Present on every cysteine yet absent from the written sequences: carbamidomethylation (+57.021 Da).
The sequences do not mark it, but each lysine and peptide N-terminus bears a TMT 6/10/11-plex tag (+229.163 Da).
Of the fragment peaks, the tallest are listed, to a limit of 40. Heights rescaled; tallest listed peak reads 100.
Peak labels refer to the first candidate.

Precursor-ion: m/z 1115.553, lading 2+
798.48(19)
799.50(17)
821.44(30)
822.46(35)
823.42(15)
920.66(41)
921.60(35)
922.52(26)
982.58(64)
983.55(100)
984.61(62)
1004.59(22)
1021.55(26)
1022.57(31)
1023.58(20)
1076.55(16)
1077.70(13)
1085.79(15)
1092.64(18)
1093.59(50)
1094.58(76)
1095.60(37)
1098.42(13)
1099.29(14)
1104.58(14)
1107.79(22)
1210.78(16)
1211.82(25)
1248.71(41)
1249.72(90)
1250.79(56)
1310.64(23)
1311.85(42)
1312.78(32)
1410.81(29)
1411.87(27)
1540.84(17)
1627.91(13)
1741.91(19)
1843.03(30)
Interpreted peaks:
  798.48 y6
  982.58 y8 +PS
  1310.64 y11 +TVQ
  821.44 b5
  1021.55 b7 +VT
  1248.71 b9 +VQ
  1093.59 y9-NH3
  1004.59 b7-NH3
  1092.64 y9-H2O or a8
Sequence: CTNSEVTVQPSPYLSYR
Certainty: 0.90
Formula: C94[13C]4H153N24[15N]O32S
Monoisotopic mass: 2229.0939 Da
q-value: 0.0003
Protein match: Translation initiation factor eIF2 assembly protein (CDC123, O75794)
Neutral mass: 2229.091 Da
Stretches of unproven order: C1-E5, V8-Q9, P10-S11, P12-R17

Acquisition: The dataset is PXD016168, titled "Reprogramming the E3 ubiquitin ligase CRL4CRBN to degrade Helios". The material is from Homo sapiens. Experimental condition: run type: fraction series; strain: Jurkat; material: cells; health: T-cell acute lymphoblastic leukemia cell line; time: 4 hours; tmt channels: vehicle (DMSO) x3, ALV1 1 µM, ALV2 1 µM; fraction: 18. Proteolysis: trypsin. Acquisition: CID on Orbitrap Fusion Lumos. The fragment scans are low resolution (about ±0.5 m/z).